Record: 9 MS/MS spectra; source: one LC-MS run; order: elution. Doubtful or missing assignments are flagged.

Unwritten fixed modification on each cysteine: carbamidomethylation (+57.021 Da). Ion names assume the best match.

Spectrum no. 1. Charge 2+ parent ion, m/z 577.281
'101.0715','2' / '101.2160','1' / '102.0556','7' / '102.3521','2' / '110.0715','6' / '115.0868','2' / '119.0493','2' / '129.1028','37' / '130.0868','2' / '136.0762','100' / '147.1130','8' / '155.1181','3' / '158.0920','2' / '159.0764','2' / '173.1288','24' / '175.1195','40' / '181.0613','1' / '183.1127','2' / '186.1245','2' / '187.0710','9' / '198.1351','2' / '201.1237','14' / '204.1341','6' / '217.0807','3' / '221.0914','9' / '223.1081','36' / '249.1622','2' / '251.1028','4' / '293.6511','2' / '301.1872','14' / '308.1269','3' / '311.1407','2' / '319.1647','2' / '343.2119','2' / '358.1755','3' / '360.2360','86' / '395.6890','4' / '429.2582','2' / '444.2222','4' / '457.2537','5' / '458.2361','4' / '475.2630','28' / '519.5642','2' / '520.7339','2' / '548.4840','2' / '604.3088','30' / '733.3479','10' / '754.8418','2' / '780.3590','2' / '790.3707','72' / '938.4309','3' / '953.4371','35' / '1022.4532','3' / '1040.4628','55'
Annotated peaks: 175.1195 y(1) +R, 360.2360 y(3) +GK, 475.2630 y(4) +N(deam), 604.3088 y(5) +E, 733.3479 y(6) +E, 790.3707 y(7) +G, 395.6890 y(7)++, 953.4371 y(8) +Y, 1040.4628 y(9) +S, 520.7339 y(9)++, 201.1237 b(2) +IS, 158.0920 y(1)-NH3, 343.2119 y(3)-NH3, 457.2537 y(4)-H2O, 458.2361 y(4)-NH3, 293.6511 y(5)-H2O++, 358.1755 y(6)-H2O++, 1022.4532 y(9)-H2O, 183.1127 b(2)-H2O, 173.1288 a(2), 159.0764 int GE-CO, 186.1245 int GK, 187.0710 int GE, 221.0914 int YG, 223.1081 int SY-CO, 251.1028 int SY, 308.1269 int SYG, 102.0556 imm E, 136.0762 imm Y
Potential peptides:
#1 ISYGEEN(deam)GKR, 0.99

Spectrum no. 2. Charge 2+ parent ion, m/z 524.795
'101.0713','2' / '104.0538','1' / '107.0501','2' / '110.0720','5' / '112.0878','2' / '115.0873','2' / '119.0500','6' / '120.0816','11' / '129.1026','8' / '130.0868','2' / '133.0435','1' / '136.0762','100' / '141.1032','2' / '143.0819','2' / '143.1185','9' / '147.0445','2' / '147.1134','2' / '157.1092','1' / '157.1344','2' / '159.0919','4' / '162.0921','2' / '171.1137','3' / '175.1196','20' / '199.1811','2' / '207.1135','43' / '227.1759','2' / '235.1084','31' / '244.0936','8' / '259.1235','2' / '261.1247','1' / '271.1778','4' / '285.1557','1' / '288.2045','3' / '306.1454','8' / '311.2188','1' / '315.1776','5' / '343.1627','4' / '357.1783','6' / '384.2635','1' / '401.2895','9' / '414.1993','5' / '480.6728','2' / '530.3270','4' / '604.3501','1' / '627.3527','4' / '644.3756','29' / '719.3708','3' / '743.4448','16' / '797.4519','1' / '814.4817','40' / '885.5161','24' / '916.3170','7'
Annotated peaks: 175.1196 y(1) +R, 288.2045 y(2) +L, 401.2895 y(3) +I, 530.3270 y(4) +E, 644.3756 y(5) +N, 743.4448 y(6) +V, 814.4817 y(7) +A, 885.5161 y(8) +A, 235.1084 b(2) +YA, 306.1454 b(3) +A, 157.1092 y(1)-H2O, 271.1778 y(2)-NH3, 384.2635 y(3)-NH3, 627.3527 y(5)-NH3, 797.4519 y(7)-NH3, 207.1135 a(2), 115.0873 int AA-CO, 143.0819 int AA, 143.1185 int AV-CO, 171.1137 int AV, 199.1811 int IL-CO, 227.1759 int IL, 244.0936 int NE, 285.1557 int AVN, 343.1627 int VNE, 357.1783 int NEI, 414.1993 int AVNE, 112.0878 imm R-NH3, 136.0762 imm Y
Potential peptides:
#1 YAAVNEILR, 0.99

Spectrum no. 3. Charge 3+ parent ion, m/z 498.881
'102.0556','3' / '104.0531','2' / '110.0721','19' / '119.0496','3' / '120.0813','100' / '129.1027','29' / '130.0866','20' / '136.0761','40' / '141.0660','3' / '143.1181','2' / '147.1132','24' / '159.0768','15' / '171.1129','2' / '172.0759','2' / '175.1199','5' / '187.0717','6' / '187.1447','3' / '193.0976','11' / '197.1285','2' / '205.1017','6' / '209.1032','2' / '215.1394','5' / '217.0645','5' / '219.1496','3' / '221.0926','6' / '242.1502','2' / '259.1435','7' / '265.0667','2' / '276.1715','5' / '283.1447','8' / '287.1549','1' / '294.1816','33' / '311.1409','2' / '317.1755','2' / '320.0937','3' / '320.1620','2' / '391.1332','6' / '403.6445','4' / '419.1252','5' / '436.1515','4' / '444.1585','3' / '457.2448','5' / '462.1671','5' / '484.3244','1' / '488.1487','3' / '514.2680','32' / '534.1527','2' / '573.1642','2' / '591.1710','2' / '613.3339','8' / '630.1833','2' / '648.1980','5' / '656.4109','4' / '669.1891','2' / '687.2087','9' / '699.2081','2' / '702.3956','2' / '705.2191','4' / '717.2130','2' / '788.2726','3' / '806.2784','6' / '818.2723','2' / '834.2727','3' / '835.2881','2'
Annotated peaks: 147.1132 y(1) +K, 294.1816 y(2) +F, 457.2448 y(3) +Y, 514.2680 y(4) +G, 613.3339 y(5) +V, 187.0717 b(2) +DA, 534.1527 b(5) +AHD(al), 591.1710 b(6) +G, 648.1980 b(7) +G, 129.1027 y(1)-H2O, 130.0866 y(1)-NH3, 276.1715 y(2)-H2O, 573.1642 b(6)-H2O, 630.1833 b(7)-H2O, 717.2130 b(8)-H2O, 159.0768 a(2), 193.0976 int GY-CO, 209.1032 int AH, 221.0926 int GY, 283.1447 int YF-CO, 311.1409 int YF, 320.1620 int VGY, 419.1252 int AAHD(al), 110.0721 imm H, 120.0813 imm F, 136.0761 imm Y
Potential peptides:
#1 DAAHDGGSFVGYFK plus an aluminium ion in place of three protons (+23.958 Da), site not determined, 0.90

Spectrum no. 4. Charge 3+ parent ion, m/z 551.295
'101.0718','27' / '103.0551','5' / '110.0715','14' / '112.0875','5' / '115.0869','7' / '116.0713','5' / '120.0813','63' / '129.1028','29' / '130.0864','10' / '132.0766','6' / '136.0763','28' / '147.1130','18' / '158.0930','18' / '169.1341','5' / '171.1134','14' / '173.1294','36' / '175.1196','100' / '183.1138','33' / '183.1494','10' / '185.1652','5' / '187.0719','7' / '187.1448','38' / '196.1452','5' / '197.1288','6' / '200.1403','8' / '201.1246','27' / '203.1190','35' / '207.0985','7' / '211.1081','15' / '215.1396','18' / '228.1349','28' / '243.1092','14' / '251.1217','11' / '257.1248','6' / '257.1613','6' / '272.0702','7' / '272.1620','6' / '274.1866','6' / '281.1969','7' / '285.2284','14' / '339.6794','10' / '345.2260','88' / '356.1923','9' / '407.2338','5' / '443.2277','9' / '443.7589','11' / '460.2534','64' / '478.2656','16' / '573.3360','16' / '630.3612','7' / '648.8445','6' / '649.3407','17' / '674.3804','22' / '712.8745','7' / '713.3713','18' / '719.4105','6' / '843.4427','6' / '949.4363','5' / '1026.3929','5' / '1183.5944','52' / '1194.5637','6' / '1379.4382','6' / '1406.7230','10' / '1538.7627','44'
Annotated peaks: 175.1196 y(1) +R, 274.1866 y(2) +V, 345.2260 y(3) +A, 460.2534 y(4) +D, 573.3360 y(5) +I, 674.3804 y(6) +T, 1183.5944 y(11), 648.8445 y(12)++ +I, 712.8745 y(13)++ +Q, 1538.7627 y(14) +N, 228.1349 b(2) +LN, 356.1923 b(3) +Q, 158.0930 y(1)-NH3, 257.1613 y(2)-NH3, 443.2277 y(4)-NH3, 1406.7230 y(13)-H2O, 211.1081 b(2)-NH3, 200.1403 a(2), 171.1134 int IG, 173.1294 int TV-CO, 183.1138 int TV-H2O, 187.0719 int DA, 187.1448 int TI-CO, 197.1288 int TI-H2O, 201.1246 int TV, 215.1396 int TI, 243.1092 int NQ, 272.1620 int IGT, 101.0718 imm Q, 112.0875 imm R-NH3
Potential peptides:
#1 LNQIGTVTETIDAVR with a sodium ion in place of a proton (+21.982 Da); the site is not settled, 0.90

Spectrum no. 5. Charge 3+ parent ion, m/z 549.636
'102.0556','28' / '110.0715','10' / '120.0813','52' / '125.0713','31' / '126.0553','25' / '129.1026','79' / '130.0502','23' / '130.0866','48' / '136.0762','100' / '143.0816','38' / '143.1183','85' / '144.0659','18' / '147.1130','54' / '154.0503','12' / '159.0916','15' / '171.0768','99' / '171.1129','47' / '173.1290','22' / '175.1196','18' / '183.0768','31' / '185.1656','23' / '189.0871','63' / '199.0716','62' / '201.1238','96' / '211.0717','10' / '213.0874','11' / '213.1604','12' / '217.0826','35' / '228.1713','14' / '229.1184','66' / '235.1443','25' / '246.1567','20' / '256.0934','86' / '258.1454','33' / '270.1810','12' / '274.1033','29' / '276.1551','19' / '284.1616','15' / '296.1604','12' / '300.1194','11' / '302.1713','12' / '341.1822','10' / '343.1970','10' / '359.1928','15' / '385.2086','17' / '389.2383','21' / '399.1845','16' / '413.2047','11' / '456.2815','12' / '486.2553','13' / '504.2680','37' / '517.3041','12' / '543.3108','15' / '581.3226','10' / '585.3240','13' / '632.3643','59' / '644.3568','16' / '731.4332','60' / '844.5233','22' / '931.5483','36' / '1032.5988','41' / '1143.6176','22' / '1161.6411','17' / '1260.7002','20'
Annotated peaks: 147.1130 y(1) +K, 276.1551 y(2) +E, 389.2383 y(3) +I, 504.2680 y(4) +D, 632.3643 y(5) +K, 731.4332 y(6) +V, 844.5233 y(7) +I, 931.5483 y(8) +S, 1032.5988 y(9) +T, 1161.6411 y(10) +E, 581.3226 y(10)++, 1260.7002 y(11) +V, 217.0826 b(2) +N(deam)T, 274.1033 b(3) +G, 486.2553 b(5) +IV, 1143.6176 b(11), 129.1026 y(1)-H2O, 130.0866 y(1)-NH3, 258.1454 y(2)-H2O, 199.0716 b(2)-H2O, 256.0934 b(3)-H2O, 189.0871 a(2), 270.1810 int GIV, 284.1616 int TSI-H2O, 302.1713 int TSI, 343.1970 int VKD, 456.2815 int IVKD, 102.0556 imm E
Potential peptides:
#1 N(deam)TGIVETSIVKDIEK, 0.95

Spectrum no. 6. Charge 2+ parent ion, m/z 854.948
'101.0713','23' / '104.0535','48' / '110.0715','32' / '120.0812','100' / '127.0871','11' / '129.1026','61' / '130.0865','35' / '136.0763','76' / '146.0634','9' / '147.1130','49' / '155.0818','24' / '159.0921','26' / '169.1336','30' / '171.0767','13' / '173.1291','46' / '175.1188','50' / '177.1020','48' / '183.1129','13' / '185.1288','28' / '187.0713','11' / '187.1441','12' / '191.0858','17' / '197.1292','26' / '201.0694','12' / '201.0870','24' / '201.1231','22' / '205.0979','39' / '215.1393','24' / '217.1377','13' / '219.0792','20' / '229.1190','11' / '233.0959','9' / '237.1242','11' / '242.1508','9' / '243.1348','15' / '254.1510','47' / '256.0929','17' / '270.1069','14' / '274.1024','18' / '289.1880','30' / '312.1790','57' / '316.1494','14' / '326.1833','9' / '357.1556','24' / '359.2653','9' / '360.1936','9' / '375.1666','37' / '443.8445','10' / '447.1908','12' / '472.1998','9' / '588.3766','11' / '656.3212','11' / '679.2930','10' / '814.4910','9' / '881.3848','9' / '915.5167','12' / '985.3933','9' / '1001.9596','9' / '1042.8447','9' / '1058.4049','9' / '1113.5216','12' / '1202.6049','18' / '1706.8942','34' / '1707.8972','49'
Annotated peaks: 147.1130 y(1) +K, 359.2653 y(3) +LV, 915.5167 y(8), 205.0979 b(2) +GF, 129.1026 y(1)-H2O, 130.0865 y(1)-NH3, 375.1666 b(4)-H2O, 177.1020 a(2), 101.0713 imm Q, 120.0812 imm F
Potential peptides:
#1 GFSTISEALDAEQLVK as its M+1 isotope, 0.60

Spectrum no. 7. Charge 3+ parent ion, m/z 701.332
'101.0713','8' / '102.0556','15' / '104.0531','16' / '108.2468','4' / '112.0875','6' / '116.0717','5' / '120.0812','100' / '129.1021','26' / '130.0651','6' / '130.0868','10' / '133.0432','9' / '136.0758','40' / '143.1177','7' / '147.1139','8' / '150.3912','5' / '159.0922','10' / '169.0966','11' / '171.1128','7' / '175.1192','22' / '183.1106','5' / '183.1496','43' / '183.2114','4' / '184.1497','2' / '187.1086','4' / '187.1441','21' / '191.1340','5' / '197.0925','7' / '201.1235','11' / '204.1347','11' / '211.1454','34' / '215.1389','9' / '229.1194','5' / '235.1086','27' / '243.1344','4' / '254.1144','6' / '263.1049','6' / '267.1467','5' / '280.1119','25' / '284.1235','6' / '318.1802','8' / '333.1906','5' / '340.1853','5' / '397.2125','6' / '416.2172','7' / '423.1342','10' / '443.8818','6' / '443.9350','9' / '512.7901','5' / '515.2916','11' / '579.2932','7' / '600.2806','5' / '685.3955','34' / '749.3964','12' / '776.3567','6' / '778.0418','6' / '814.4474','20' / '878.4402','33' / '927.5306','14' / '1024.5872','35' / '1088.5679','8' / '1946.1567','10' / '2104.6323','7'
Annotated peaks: 175.1192 y(1) +R, 333.1906 y(3) +GT, 579.2932 y(5) +VM(ox), 749.3964 y(7) +GL, 878.4402 y(8) +E, 423.1342 b(3) +CFD, 515.2916 y(5)-CH4SO, 685.3955 y(7)-CH4SO, 814.4474 y(8)-CH4SO, 927.5306 y(9)-CH4SO, 133.0432 a(1), 280.1119 a(2), 340.1853 int PLE, 102.0556 imm E, 104.0531 imm M, 112.0875 imm R-NH3, 120.0812 imm F
Potential peptides:
#1 CFDTSMGLTPLEGLVM(ox)GTR as its M+1 isotope, 0.90

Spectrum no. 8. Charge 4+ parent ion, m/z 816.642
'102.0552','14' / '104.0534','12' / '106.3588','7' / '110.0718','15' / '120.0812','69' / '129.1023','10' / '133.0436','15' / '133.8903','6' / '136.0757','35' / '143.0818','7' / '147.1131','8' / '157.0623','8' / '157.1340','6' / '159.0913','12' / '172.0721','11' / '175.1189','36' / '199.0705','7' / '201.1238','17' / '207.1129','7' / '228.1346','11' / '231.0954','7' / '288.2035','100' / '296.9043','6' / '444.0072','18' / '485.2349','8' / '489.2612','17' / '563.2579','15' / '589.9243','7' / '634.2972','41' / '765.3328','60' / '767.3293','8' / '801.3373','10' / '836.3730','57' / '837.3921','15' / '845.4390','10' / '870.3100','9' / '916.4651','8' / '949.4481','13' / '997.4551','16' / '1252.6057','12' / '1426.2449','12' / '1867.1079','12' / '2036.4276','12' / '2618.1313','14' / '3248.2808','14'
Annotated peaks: 175.1189 y(1) +R, 288.2035 y(2) +I, 563.2579 y(4) +CD, 634.2972 y(5) +A, 765.3328 y(6) +M, 836.3730 y(7) +A, 949.4481 y(8) +L, 801.3373 b(6), 997.4551 b(8) +PV, 1252.6057 b(11) +IAA, 143.0818 int AA, 172.0721 int NG, 228.1346 int LGG, 102.0552 imm E, 104.0534 imm M, 110.0718 imm H, 120.0812 imm F, 133.0436 imm C(cam)
Potential peptides:
#1 IENFHCPVIAAVNGFALGGGCELAMACDIR as its M+1 isotope, 0.85

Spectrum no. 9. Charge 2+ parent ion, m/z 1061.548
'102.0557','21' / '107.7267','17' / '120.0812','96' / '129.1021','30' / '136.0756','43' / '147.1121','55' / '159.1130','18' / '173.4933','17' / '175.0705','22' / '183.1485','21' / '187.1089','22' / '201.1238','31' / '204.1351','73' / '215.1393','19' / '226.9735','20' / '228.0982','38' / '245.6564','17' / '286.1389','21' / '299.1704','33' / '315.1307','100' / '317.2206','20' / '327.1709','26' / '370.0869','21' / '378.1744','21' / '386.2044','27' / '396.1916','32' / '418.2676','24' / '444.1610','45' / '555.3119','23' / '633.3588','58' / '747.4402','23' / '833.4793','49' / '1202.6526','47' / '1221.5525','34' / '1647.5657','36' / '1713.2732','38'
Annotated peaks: 147.1121 y(1) +K, 204.1351 y(2) +G, 317.2206 y(3) +L, 418.2676 y(4) +T, 633.3588 y(6) +SQ, 833.4793 y(8) +SI, 1202.6526 y(12), 175.0705 b(2) +SS, 129.1021 y(1)-H2O, 187.1089 y(2)-NH3, 228.0982 b(3)-H2O, 315.1307 b(4)-H2O, 201.1238 int SI, 215.1393 int TL, 299.1704 int ANI, 386.2044 int NIAS, 102.0557 imm E
Potential peptides:
#1 SSASVEQMVANIASISQTLGK as its M+1 isotope, 0.70
#2 SSASVEQMVAN(deam)IASISQTLGK, 0.15
#3 SSASVEQ(deam)MVANIASISQTLGK, 0.05

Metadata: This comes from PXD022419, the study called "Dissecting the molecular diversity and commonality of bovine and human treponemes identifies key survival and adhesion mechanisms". Recorded for this sample: material: cell pellet. Peptides were produced with trypsin as the protease. The data come from Q Exactive.